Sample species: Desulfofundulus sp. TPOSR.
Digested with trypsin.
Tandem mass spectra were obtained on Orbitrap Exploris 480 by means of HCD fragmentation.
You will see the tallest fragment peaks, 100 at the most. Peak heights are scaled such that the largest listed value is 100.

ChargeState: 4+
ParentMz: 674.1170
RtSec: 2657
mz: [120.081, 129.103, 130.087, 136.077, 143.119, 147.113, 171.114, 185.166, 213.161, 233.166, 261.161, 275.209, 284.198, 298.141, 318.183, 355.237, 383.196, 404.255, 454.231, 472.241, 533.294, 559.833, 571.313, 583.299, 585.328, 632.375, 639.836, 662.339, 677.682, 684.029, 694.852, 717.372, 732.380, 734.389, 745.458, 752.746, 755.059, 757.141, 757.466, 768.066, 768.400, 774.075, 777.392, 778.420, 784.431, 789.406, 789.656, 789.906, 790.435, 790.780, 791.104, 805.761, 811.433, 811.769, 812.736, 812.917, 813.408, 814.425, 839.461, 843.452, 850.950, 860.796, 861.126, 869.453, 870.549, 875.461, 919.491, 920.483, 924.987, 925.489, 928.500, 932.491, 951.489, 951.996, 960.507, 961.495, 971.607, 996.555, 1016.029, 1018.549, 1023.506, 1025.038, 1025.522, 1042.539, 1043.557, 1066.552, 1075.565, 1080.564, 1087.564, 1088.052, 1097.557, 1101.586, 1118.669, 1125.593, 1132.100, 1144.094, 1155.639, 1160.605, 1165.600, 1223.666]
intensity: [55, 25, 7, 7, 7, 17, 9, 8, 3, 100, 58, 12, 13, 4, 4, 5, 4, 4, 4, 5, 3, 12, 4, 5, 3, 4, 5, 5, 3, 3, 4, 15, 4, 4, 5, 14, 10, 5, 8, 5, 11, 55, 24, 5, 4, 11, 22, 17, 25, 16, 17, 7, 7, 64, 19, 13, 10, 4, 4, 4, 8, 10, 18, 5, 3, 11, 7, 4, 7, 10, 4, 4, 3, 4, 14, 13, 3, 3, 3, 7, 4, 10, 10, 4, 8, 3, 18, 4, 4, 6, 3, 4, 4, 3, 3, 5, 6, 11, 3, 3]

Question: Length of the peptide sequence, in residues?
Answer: Length: 23 residues.

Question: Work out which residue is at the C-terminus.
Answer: Lysine, K.

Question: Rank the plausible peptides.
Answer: LFIGLTEAVKDVEIM(+15.99)VEKEEEKK
Chance of being right: 0.99

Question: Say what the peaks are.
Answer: 233.166 -> a2; 811.769 -> y21(3+); 261.161 -> b2; 120.081 -> imm(F); 774.075 -> y20(3+); 790.435 -> y6; 129.103 -> y1-H2O; 861.126 -> y22(3+) M+1; 1075.565 -> y18(2+); 147.113 -> y1; 717.372 -> y18(3+); 960.507 -> y16(2+); 284.198 -> internal-IGL; 275.209 -> y2; 1160.605 -> y20(2+); 875.461 -> y14(2+); 860.796 -> y22(3+); 755.059 -> y19(3+); 1025.038 -> y17(2+); 925.489 -> y15(2+) M+1; 171.114 -> internal-IG; 1043.557 -> y18-CH4SO(2+); 1018.549 -> y8; 919.491 -> y7; 924.987 -> y15(2+); 130.087 -> y1-NH3; 143.119 -> internal-IG-CO; 639.836 -> y10(2+); 472.241 -> internal-KDVE; 662.339 -> y5; 583.299 -> y9(2+); 318.183 -> internal-FIG; 404.255 -> y3; 1101.586 -> y9-CH4SO; 951.996 -> y16-NH3(2+); 843.452 -> y14-CH4SO(2+); 1066.552 -> y18-H2O(2+); 1016.029 -> y17-H2O(2+); 1165.600 -> y9; 533.294 -> y4; 1132.100 -> y19(2+); 585.328 -> b11-H2O(2+); 951.489 -> y16-H2O(2+)

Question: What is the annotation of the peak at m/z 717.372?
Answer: The signal at m/z 717.372 corresponds to y18(3+), namely the last 18 residues (TEAVKDVEIMVEKEEEKK), charge 3+.

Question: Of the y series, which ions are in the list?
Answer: y1, y2, y3, y4, y5, y6, y7, y8, y9, y10, y14, y15, y16, y17, y18, y19, y20, y21 and y22.